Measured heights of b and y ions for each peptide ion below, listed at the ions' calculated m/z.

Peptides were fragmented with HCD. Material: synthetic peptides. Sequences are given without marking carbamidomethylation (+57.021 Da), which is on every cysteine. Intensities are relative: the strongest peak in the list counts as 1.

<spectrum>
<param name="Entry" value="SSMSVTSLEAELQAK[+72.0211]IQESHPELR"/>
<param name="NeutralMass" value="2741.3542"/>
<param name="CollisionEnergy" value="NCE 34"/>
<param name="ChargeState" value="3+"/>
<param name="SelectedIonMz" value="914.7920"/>
<peak_mz>175.071 175.119 288.203 306.112 393.144 417.246 492.212 498.249 514.298 554.791 593.260 651.357 654.849 680.292 690.367 738.389 754.397 810.939 867.432 875.460 910.979 922.419 975.500 995.490 1032.042 1075.558 1108.575 1122.498 1126.082 1175.616 1219.132 1284.652 1308.691 1379.728 1507.786 1620.870 1749.913 1820.950 1949.993</peak_mz>
<I>0.176 0.137 0.227 0.123 0.185 0.044 0.039 0.010 1.000 0.023 0.039 0.250 0.037 0.008 0.057 0.339 0.054 0.113 0.284 0.076 0.148 0.005 0.129 0.618 0.089 0.141 0.632 0.008 0.233 0.044 0.055 0.010 0.469 0.525 0.330 0.158 0.081 0.056 0.018</I>
<label>"b2" "y1" "y2" "b3" "b4" "y3" "b5" "y8++" "y4" "y9++" "b6" "y5" "y10++" "b7" "y11++" "y6" "y12++" "y13++" "y7" "y14++" "y15++" "b9" "y16++" "y8" "y17++" "y18++" "y9" "b11" "y19++" "y20++" "y21++" "y22++" "y10" "y11" "y12" "y13" "y14" "y15" "y16"</label>
</spectrum>

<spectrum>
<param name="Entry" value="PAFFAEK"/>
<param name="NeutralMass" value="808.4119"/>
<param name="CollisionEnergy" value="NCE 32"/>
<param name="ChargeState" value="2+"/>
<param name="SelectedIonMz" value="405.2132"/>
<peak_mz>147.113 169.097 247.634 276.155 316.166 347.193 356.687 463.234 494.261 534.271 641.329 663.314 712.366</peak_mz>
<I>0.418 0.729 0.001 0.205 0.204 0.332 0.001 0.097 0.288 0.074 0.774 0.025 1.000</I>
<label>"y1" "b2" "y4++" "y2" "b3" "y3" "y6++" "b4" "y4" "b5" "y5" "b6" "y6"</label>
</spectrum>

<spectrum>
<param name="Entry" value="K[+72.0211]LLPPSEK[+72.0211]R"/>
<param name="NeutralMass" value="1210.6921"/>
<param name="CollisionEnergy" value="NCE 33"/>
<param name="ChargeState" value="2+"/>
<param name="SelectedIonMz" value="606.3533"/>
<peak_mz>175.119 314.207 344.685 375.235 393.211 427.292 449.753 591.310 688.362 785.415 898.499 1011.583</peak_mz>
<I>0.067 0.293 0.042 0.055 0.261 0.266 0.008 0.017 0.184 1.000 0.312 0.044</I>
<label>"y1" "b2" "y5++" "y2" "y6++" "b3" "y7++" "y4" "y5" "y6" "y7" "y8"</label>
</spectrum>

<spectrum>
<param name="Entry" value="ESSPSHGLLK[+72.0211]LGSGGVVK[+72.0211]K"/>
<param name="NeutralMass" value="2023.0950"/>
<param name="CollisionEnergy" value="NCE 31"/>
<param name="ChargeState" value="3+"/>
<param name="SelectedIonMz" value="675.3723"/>
<peak_mz>147.113 217.082 347.229 446.297 545.366 554.785 602.387 611.327 625.258 659.409 682.279 740.376 746.441 789.910 795.363 803.462 861.001 908.447 916.546 1108.563 1116.662 1221.647</peak_mz>
<I>0.373 0.088 0.341 0.221 0.124 0.074 0.115 0.146 0.040 0.389 0.029 0.027 0.305 0.025 0.121 1.000 0.014 0.447 0.281 0.188 0.046 0.012</I>
<label>"y1" "b2" "y2" "y3" "y4" "b10++" "y5" "b11++" "b6" "y6" "b7" "b15++" "y7" "b16++" "b8" "y8" "y16++" "b9" "y9" "b10" "y10" "b11"</label>
</spectrum>

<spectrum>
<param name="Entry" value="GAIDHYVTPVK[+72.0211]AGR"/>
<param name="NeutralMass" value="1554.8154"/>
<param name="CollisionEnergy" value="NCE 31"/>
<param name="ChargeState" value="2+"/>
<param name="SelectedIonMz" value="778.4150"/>
<peak_mz>129.066 175.119 232.140 303.178 357.177 494.236 503.294 527.272 602.362 627.330 657.299 657.844 699.415 756.367 800.462 857.415 899.531 1053.536 1062.594 1199.653</peak_mz>
<I>0.521 1.000 0.049 0.215 0.200 0.432 0.046 0.088 0.071 0.403 0.445 0.128 0.173 0.190 0.253 0.310 0.268 0.119 0.261 0.015</I>
<label>"b2" "y1" "y2" "y3" "b4" "b5" "y4" "b10++" "y5" "b11++" "b6" "y11++" "y6" "b7" "y7" "b8" "y8" "b10" "y9" "y10"</label>
</spectrum>